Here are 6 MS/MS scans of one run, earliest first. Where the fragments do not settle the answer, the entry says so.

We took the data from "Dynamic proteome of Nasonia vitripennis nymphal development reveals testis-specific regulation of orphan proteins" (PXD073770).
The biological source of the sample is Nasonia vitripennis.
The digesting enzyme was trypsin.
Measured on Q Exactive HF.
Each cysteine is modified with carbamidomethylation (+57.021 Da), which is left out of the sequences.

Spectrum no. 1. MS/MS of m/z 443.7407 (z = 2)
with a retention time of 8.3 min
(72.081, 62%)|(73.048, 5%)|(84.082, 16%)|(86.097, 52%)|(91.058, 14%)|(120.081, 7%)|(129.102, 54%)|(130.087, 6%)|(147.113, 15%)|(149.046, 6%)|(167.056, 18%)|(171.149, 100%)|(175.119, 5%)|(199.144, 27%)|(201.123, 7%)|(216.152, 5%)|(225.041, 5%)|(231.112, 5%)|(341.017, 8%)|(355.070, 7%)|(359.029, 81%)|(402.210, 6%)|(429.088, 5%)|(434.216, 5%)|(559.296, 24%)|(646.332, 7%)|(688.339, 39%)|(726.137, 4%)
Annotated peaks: 175.119 (y(1)), 559.296 (y(5)), 688.339 (y(6)), 199.144 (b(2)), 171.149 (a(2)), 72.081 (V immonium)
First choice: VVENAQAR
Confidence: tentative, 60%

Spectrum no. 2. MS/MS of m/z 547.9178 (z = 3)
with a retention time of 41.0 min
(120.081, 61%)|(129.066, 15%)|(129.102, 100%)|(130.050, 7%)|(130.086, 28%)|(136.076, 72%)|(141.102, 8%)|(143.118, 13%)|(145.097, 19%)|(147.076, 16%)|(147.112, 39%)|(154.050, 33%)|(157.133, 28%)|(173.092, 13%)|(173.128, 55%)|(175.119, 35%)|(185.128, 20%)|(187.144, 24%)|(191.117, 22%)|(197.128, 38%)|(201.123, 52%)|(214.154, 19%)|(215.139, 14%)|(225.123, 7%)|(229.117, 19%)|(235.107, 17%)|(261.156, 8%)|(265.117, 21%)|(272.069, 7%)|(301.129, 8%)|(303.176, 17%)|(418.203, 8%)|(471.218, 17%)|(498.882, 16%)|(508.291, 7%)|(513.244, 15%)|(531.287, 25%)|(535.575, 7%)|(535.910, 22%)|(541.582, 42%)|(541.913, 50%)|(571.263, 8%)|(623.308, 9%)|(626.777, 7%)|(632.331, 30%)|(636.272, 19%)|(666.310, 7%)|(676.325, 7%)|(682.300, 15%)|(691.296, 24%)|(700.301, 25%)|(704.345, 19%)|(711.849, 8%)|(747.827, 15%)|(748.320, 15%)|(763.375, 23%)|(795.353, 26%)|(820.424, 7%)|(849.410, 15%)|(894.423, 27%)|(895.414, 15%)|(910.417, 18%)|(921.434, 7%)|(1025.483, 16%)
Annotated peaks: no assignments
First choice: unknown

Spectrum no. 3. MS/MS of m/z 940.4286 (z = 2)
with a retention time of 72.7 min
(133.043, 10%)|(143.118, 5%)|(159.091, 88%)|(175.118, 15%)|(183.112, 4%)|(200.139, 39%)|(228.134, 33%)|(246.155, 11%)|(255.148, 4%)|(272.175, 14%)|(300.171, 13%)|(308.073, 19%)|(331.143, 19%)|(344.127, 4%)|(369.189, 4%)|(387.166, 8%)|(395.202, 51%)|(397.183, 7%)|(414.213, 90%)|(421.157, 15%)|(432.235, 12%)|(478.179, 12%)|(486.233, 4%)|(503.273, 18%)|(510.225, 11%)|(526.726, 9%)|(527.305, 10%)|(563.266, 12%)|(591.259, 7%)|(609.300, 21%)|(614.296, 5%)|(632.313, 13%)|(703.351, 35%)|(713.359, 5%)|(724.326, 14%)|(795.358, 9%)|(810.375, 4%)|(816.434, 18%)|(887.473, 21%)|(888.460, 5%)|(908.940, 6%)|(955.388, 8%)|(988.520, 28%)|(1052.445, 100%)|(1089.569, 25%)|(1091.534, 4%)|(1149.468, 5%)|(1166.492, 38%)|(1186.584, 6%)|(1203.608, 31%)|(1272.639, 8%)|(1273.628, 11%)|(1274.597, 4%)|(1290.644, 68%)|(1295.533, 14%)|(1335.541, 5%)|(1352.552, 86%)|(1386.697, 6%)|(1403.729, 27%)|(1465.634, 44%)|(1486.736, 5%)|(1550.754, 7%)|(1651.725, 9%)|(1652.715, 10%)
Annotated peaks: no assignments
First choice: not identified
A peptide near this m/z would explain some peaks: AVCM[Oxidation]LSNTTAIAEAWAR (2+), giving 175.118 (y(1)), 246.155 (y(2)), 331.143 (b(3)), 432.235 (y(3)), 478.179 (b(4)), 503.273 (y(4)), 591.259 (b(5)), 632.313 (y(5)), 703.351 (y(6)), 816.434 (y(7)), 887.473 (y(8)), 988.520 (y(9)), 1089.569 (y(10)), 1203.608 (y(11)), 1290.644 (y(12)), 1403.729 (y(13)), 1550.754 (y(14))

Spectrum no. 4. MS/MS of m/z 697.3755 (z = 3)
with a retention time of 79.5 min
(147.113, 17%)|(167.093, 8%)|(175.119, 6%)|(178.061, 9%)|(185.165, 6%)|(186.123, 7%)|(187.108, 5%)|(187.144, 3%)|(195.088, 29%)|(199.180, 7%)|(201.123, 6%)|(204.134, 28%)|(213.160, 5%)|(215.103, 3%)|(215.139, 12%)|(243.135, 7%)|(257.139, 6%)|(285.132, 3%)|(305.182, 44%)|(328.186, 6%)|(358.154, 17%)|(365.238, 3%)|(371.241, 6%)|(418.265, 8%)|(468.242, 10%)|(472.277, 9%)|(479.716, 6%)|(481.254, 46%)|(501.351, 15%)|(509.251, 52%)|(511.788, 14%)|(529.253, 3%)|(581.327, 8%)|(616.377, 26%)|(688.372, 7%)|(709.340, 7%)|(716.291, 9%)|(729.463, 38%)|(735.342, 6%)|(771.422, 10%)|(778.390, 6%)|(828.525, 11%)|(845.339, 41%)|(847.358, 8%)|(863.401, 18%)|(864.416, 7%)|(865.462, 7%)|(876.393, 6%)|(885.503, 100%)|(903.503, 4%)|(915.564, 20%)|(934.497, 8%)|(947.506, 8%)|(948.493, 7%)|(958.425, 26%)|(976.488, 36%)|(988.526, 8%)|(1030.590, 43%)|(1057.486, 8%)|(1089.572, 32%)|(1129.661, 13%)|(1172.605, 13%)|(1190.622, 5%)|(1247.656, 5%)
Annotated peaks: no assignments
First choice: none found
A peptide near this m/z would explain some peaks: GHYTEGAELVDSVLDVVRK (3+), giving 147.113 (y(1)), 195.088 (b(2)), 358.154 (b(3)), 501.351 (y(4)), 616.377 (y(5)), 729.463 (y(6)), 828.525 (y(7)), 845.339 (b(8)), 915.564 (y(8)), 958.425 (b(9)), 1030.590 (y(9)), 1129.661 (y(10))

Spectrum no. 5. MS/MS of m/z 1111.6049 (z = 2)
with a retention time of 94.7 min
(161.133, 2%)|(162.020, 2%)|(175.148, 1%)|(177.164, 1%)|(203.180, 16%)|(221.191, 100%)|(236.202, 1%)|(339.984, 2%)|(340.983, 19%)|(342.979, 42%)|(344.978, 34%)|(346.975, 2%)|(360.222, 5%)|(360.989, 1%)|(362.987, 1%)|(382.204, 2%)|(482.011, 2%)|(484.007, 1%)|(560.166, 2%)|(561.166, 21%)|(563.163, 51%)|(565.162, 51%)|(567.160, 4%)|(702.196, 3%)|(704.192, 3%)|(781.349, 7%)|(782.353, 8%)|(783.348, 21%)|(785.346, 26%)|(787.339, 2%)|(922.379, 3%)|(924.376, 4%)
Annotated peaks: no assignments
First choice: no confident match

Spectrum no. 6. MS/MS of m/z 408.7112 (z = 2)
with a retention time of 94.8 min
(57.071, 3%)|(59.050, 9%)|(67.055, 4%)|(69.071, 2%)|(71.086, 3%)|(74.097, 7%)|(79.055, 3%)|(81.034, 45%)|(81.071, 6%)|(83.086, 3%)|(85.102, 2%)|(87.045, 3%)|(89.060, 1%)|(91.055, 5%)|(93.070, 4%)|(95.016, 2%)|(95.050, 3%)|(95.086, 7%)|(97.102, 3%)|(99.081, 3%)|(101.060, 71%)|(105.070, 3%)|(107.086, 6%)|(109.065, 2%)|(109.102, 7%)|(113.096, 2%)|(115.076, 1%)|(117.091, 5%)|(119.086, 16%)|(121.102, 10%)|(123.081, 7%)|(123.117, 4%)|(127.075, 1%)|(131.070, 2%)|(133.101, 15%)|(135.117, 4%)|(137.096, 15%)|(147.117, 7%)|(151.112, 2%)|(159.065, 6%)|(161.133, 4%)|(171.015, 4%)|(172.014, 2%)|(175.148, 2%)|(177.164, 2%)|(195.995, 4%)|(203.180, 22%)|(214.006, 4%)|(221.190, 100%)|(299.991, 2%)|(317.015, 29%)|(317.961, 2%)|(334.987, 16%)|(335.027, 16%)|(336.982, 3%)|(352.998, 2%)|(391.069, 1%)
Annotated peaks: no assignments
First choice: no confident match